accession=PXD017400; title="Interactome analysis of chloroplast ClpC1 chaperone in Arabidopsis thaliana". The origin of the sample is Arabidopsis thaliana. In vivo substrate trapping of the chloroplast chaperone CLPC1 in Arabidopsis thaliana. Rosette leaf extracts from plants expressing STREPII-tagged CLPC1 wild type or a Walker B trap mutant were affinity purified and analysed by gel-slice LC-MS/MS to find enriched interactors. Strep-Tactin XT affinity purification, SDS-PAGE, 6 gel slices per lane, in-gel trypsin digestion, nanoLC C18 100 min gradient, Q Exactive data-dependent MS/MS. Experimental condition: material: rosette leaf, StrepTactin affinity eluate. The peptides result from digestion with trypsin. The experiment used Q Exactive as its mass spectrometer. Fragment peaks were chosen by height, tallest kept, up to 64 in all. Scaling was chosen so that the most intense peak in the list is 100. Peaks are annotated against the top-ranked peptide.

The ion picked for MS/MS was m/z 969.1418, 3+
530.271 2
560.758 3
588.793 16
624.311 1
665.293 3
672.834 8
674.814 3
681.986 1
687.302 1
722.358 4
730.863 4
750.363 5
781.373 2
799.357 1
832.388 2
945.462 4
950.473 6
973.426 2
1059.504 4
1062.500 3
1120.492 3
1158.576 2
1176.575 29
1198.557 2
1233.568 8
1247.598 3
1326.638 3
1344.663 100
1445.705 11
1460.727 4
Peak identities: 750.36 (y7), 950.47 (y9 +SI), 1176.58 (y11 +PE), 588.79 (y11 2+), 1247.60 (y12 +A), 624.31 (y12 2+), 1344.66 (y13 +P), 672.83 (y13 2+), 1445.71 (y14 +T), 973.43 (b9), 1120.49 (b10 +F), 560.76 (b10 2+), 1233.57 (b11 +I), 1460.73 (b13 +NL), 730.86 (b13 2+), 781.37 (b14 2+ +T), 1062.50 (y10-NH3), 1158.58 (y11-H2O), 1326.64 (y13-H2O)
Best match: SSNPESKDQFINLTPAPESINTTSAEK 90%
Theoretical neutral mass: 2904.3989 Da; Precursor mass error: +1.6 ppm; Explained intensity: 88%; Cleavages seen: 9 of 26; Source protein: Protein CHLORORESPIRATORY REDUCTION 41, chloroplastic (CRR41, Q9C685); Residues: 40-66; Observed mass: 2904.404 Da; Cleavage: one end was not made by the enzyme; Order not shown by the fragments: S1-Q9, N12-L13, P17-E18, S19-I20, N21-K27